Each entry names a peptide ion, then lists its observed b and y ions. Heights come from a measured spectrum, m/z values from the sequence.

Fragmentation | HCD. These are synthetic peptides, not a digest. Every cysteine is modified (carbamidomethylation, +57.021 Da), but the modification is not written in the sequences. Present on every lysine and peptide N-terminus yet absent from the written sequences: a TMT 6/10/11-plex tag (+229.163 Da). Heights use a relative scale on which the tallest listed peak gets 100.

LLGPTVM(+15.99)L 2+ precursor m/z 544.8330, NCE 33
132.102 4 [y1], 279.137 98 [y2]
343.254 20 [b1], 378.206 9 [y3]
456.338 28 [b2], 576.306 1 [y5]
610.413 2 [b4], 711.460 100 [b5]
810.529 81 [b6], 957.564 6 [b7]

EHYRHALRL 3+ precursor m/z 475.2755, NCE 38
132.102 11 [y1], 288.203 11 [y2]
305.195 25 [y5^2], 330.171 5 [b3^2]
359.213 51 [b1], 401.287 14 [y3]
408.222 46 [b4^2], 464.777 12 [y7^2]
472.324 54 [y4], 476.751 50 [b5^2]
496.272 100 [b2], 512.270 73 [b6^2]
533.307 31 [y8^2], 568.812 50 [b7^2]
609.383 83 [y5], 659.335 22 [b3]
815.436 6 [b4]

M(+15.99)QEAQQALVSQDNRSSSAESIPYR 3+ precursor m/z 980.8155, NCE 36
175.119 25 [y1], 377.206 5 [b1]
435.235 25 [y3], 635.351 25 [y5]
683.839 100 [y12^2], 705.344 5 [b4]
833.402 5 [b5], 848.898 10 [y15^2]
898.432 10 [y16^2], 922.463 5 [y8]
954.974 5 [y17^2], 990.493 10 [y18^2]
1009.495 10 [y9], 1032.498 5 [b7]
1054.522 10 [y19^2], 1096.527 20 [y10]
1118.551 10 [y20^2], 1145.582 5 [b8]
1153.548 10 [b19^2], 1154.070 30 [y21^2]
1197.064 10 [b20^2], 1218.591 15 [y22^2]
1244.651 5 [b9], 1282.620 20 [y23^2]
1366.671 10 [y12]

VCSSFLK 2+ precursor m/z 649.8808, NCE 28
329.239 100 [b1], 376.276 62 [y1]
489.269 38 [b2], 489.360 31 [y2]
576.301 15 [b3], 636.428 23 [y3]
663.333 23 [b4], 723.460 23 [y4]
810.402 15 [b5], 810.492 15 [y5]
923.486 31 [b6], 970.523 85 [y6]